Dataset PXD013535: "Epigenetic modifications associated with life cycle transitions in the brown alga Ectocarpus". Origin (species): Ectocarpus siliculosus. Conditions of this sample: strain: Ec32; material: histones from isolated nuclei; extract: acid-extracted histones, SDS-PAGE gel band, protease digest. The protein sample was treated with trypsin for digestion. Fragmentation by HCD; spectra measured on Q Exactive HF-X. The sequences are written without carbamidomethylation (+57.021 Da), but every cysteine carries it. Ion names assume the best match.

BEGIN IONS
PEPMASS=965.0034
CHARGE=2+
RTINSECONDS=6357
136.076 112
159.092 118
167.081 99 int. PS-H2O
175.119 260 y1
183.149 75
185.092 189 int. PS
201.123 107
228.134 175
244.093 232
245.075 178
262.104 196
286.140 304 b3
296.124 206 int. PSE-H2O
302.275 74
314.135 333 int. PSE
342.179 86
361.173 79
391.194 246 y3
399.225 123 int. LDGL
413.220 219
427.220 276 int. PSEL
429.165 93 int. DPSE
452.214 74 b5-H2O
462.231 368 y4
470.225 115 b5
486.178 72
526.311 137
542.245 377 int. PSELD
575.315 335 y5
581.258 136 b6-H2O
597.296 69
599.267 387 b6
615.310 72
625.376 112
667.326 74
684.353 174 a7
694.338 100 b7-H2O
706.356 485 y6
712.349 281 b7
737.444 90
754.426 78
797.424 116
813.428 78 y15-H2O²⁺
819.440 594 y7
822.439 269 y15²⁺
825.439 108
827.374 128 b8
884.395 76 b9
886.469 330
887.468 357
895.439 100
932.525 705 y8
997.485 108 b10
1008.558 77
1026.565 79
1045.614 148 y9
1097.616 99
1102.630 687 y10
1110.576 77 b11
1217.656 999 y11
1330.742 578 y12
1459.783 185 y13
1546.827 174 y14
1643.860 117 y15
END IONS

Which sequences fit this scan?
LGDPSELDGLLLMLASER
P(correct): 99%

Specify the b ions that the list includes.
b3, b5, b6, b7, b8, b9, b10 and b11.

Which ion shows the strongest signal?
You are looking at y11 at m/z 1217.656, which corresponds to the last 11 residues (DGLLLMLASER), charge 1+.

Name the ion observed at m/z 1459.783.
For m/z 1459.783, the assignment is y13: the last 13 residues (ELDGLLLMLASER), charge 1+.

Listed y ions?
y1, y3, y4, y5, y6, y7, y8, y9, y10, y11, y12, y13, y14 and y15.